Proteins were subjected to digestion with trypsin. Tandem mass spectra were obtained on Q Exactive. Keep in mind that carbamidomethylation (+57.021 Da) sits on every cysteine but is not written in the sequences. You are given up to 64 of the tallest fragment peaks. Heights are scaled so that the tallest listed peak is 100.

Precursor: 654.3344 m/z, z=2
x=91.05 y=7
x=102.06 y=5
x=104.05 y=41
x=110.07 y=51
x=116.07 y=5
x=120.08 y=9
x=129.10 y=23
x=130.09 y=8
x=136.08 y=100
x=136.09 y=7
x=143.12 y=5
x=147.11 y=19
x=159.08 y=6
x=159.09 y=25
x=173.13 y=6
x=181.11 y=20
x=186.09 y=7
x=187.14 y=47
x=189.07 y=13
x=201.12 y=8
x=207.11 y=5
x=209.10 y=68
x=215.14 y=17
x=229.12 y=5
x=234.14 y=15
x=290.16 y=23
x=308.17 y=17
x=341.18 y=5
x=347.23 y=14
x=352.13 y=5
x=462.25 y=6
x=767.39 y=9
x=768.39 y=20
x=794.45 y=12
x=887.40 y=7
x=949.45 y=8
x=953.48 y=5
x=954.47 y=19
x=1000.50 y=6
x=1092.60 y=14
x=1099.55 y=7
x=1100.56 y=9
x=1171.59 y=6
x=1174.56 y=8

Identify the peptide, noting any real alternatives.
HAVIFYDDLSK
How sure: 0.99

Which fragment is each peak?
immonium H at 110.07, immonium F at 120.08, y1-H2O+ at 129.10, y1-NH3+ at 130.09, immonium Y at 136.08, y1+ at 147.11, int. LS-CO at 173.13, a2+ at 181.11, int. LS at 201.12, b2+ at 209.10, int. DL at 229.12, y2+ at 234.14, b3-H2O+ at 290.16, b3+ at 308.17, y3+ at 347.23, y4+ at 462.25, y8+ at 1000.50, y9+ at 1099.55, y9+ M+1 at 1100.56

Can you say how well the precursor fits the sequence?
Calculation gives m/z 654.3352, hence an error of -1.2 ppm.

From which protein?
ATP synthase subunit alpha (Atp1, B7G531, Phaeodactylum tricornutum), residues 296 to 306; number of other genes with the same peptide: 3.

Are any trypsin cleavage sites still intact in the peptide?
No missed sites.